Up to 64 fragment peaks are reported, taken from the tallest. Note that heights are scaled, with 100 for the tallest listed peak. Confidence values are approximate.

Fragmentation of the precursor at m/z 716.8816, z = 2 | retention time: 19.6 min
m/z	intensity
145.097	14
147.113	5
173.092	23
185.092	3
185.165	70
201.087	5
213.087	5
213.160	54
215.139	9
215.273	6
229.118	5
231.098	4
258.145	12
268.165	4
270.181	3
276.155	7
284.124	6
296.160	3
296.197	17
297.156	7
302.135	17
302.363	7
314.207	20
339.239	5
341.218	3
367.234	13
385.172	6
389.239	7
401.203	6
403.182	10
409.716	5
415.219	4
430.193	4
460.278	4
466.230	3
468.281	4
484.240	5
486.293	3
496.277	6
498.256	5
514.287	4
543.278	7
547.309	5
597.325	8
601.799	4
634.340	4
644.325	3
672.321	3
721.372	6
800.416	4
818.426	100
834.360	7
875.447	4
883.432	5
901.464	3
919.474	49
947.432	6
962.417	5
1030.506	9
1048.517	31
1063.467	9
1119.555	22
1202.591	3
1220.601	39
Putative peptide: VLTAETPSSSAIEK (99%)
PTMs: none | Calculated mass: 1431.7457 Da | Intensity explained: 85% | Backbone bonds with an ion: 12 of 13 | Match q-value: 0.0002 | Neutral mass: 1431.749 Da | Cleavage: one end was not made by the enzyme | Residues the ladder does not order: V1-L2
Matched peaks:
145.097	14	internal TA-28
147.113	5	y1
173.092	23	internal TA
185.092	3	internal PS
185.165	70	a2
201.087	5	internal AE
213.087	5	internal ET-18
213.160	54	b2
215.139	9	internal LT
215.273	6	?
229.118	5	?
231.098	4	internal ET
258.145	12	y2-18
268.165	4	?
270.181	3	?
276.155	7	y2
284.124	6	internal TAE-18
296.160	3	?
296.197	17	b3-18
297.156	7	?
302.135	17	internal TAE
302.363	7	?
314.207	20	b3
339.239	5	?
341.218	3	?
367.234	13	b4-18
385.172	6	?
389.239	7	y3
401.203	6	y8-17^2+
403.182	10	internal TAET
409.716	5	y8^2+
415.219	4	internal LTAE
430.193	4	internal PSSSA
460.278	4	y4
466.230	3	?
468.281	4	?
484.240	5	?
486.293	3	a5
496.277	6	b5-18
498.256	5	?
514.287	4	b5
543.278	7	internal PSSSAI
547.309	5	y5
597.325	8	b6-18
601.799	4	y12-18^2+
634.340	4	y6
644.325	3	?
672.321	3	?
721.372	6	y7
800.416	4	y8-18
818.426	100	y8
834.360	7	?
875.447	4	?
883.432	5	?
901.464	3	y9-18
919.474	49	y9
947.432	6	?
962.417	5	?
1030.506	9	y10-18
1048.517	31	y10
1063.467	9	?
1119.555	22	y11
1202.591	3	y12-18
1220.601	39	y12

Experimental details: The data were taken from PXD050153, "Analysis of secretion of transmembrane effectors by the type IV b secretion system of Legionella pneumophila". The sample was taken from Legionella pneumophila. Protease used: trypsin. Measured on Q Exactive (HCD).